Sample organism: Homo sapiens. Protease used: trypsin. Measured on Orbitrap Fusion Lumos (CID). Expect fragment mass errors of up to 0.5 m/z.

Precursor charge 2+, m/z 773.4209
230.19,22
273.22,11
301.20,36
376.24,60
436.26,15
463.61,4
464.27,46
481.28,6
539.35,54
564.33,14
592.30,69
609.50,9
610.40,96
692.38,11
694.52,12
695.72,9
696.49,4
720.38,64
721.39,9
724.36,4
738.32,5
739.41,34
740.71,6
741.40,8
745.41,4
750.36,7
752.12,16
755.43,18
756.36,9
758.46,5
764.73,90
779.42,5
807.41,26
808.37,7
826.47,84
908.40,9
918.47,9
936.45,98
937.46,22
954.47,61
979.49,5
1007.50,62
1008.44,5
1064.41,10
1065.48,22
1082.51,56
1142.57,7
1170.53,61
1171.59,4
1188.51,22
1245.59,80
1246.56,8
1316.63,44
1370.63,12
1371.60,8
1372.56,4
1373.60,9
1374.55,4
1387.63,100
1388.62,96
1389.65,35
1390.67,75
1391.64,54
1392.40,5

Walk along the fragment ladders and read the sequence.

The neutral mass of the precursor (m/z 773.4209, 2+) is 1544.827 Da.

y ions in order from the C-terminus, measured from water plus a proton (19.018):
y1 376.24: +357.22 = K(+229.16)
y2 539.35: +163.11 = Y
y3 610.40: +71.05 = A
y4 739.41: +129.01 = E
y5 826.47: +87.06 = S
y6 954.47: +128.00 = Q
y7 1082.51: +128.04 = Q
y8 1245.59: +163.08 = Y
Intact peptide (MH+) less the final y ion: 300.24 = A with the terminal +229.16

Start at 1.007 (a proton) and follow the b series from the N-terminus:
b1 301.20: +300.19 = A with the terminal +229.16
b2 464.27: +163.07 = Y
b3 592.30: +128.03 = Q
b4 720.38: +128.08 = Q
b5 807.41: +87.03 = S
b6 936.45: +129.04 = E
b7 1007.50: +71.05 = A
b8 1170.53: +163.03 = Y
Last b -> MH+ - H2O (whole peptide): 357.29 = K(+229.16)

The spectrum is assigned to [TMT6plex]-AYQQSEAYK[TMT6plex], calculated mass 1544.824 Da.

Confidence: 0.99
Assignments:
  376.24 y1
  539.35 y2
  610.40 y3
  739.41 y4
  826.47 y5
  954.47 y6
  1082.51 y7
  1245.59 y8
  301.20 b1
  464.27 b2
  592.30 b3
  720.38 b4
  807.41 b5
  936.45 b6
  1007.50 b7
  1170.53 b8
  1065.48 y7-NH3
  918.47 b6-H2O
  273.22 a1
  436.26 a2
  564.33 a3
  692.38 a4
  779.42 a5
  979.49 a7
  1142.57 a8
  764.73 precursor-H2O(2+)
  1008.44 b7 iso1
  1171.59 b8 iso1
  1246.56 y8 iso1